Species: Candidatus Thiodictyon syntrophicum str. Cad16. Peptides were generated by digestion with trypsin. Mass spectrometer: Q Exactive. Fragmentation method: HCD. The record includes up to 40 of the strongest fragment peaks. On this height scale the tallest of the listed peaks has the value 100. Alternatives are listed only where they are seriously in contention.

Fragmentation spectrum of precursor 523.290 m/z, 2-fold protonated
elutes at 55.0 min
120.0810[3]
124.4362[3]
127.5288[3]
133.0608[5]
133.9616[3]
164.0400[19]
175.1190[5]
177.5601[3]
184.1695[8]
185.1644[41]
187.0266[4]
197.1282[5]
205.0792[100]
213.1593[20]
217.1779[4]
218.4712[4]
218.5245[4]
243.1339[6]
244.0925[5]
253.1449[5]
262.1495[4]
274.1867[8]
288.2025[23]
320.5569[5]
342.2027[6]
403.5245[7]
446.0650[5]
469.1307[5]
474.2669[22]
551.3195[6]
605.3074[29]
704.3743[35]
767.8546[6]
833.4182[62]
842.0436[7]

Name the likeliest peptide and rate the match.
1) VLEVMGEIR - 99%

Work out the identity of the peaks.
175.12 is y1, 185.16 is a2, 213.16 is b2, 243.13 is LE internal, 288.20 is y2, 342.20 is b3, 474.27 is y4, 605.31 is y5, 704.37 is y6, 833.42 is y7